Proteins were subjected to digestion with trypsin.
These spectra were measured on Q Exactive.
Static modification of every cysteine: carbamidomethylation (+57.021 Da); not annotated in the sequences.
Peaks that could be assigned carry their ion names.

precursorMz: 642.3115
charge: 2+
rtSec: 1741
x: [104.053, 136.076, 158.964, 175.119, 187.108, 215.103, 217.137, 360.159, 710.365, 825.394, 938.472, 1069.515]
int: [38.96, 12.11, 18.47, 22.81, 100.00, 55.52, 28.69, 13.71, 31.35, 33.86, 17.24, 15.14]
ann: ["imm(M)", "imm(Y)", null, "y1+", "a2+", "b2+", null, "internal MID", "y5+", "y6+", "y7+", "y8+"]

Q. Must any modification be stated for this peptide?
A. No, none.

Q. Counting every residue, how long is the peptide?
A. The peptide is 10 residues long.

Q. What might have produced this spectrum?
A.
#1 DVMIDLVCYR (0.99)

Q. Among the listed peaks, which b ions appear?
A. b2.

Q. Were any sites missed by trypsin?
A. Missed sites: 0.

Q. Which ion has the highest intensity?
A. m/z 187.108: a2+, the first 2 residues (DV), charge 1+, minus CO.

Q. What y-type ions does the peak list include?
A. y1, y5, y6, y7 and y8.